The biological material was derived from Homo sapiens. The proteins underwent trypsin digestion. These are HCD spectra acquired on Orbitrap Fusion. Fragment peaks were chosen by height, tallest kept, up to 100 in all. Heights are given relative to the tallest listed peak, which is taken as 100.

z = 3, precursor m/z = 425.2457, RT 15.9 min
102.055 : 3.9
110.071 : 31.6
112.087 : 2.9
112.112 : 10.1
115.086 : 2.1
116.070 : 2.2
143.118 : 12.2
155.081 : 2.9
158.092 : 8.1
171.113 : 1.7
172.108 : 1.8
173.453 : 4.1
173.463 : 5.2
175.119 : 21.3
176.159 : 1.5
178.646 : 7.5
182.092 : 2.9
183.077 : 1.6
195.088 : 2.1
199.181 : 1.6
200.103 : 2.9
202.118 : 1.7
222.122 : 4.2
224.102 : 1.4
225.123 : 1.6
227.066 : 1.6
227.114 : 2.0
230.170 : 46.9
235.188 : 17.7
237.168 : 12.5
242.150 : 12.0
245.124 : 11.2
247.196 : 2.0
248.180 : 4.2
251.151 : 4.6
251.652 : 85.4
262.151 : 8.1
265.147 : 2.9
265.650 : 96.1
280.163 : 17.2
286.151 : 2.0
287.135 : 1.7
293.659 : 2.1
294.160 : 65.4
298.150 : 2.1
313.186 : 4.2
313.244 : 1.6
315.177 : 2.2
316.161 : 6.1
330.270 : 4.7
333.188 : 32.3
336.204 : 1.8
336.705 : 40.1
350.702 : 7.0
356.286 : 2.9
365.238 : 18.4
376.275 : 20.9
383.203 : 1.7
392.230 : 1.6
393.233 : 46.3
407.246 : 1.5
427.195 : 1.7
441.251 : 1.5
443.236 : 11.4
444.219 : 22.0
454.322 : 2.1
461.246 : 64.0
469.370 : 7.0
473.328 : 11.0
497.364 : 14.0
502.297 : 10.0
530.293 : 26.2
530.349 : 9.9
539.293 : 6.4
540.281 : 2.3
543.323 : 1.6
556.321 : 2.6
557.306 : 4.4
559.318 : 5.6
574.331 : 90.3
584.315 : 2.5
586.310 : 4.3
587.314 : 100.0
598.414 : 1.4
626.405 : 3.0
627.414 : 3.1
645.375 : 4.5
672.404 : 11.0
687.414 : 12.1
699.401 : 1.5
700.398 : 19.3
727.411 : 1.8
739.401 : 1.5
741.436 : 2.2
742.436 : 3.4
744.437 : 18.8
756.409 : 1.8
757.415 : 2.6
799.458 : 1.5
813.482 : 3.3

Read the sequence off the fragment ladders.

The 3+ precursor at m/z 425.2457 corresponds to a neutral mass of 1272.715 Da.

y series (read from the C-terminus; start 19.018, water plus a proton):
y1 175.119: +156.101 = R
y2 262.151: +87.032 = S
y3 333.188: +71.037 = A
y4 461.246: +128.058 = Q
y5 574.331: +113.085 = L/I
y6 687.414: +113.083 = L/I
y7 744.437: +57.023 = G
Gap from the last y ion to MH+: 529.29 = a mass that would fit H + Y, or N + W, after taking off the terminal +229.16

b series, N-terminal residue first, counted from a proton (1.007):
b1 393.233: +392.226 = Y with the terminal +229.16
b2 530.293: +137.060 = H
b3 587.314: +57.021 = G
b4 700.398: +113.084 = L/I
b5 813.482: +113.084 = L/I

Peptide: [TMT6plex]-YHGILQASR | calculated mass: 1272.714 Da. Telling L from I takes more than these masses.

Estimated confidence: 99%
Assigned peaks:
mz,ion
110.071,immonium H
112.087,immonium R-17
143.118,int GI-28
158.092,y1-17
171.113,int GI
172.108,int QA-28
175.119,y1
195.088,int HG
200.103,int QA
222.122,y4-18^2
230.170,whole tag
242.150,int LQ
245.124,y2-17
262.151,y2
265.650,b2^2
287.135,int QAS
294.160,b3^2
313.186,int LQA
315.177,y3-18
316.161,y3-17
333.188,y3
350.702,b4^2
365.238,a1
393.233,b1
407.246,b5^2
441.251,y8^2
443.236,y4-18
444.219,y4-17
461.246,y4
502.297,a2
530.293,b2
556.321,y5-18
557.306,y5-17
559.318,a3
574.331,y5
587.314,b3
672.404,a4
687.414,y6
700.398,b4
727.411,y7-17
744.437,y7
813.482,b5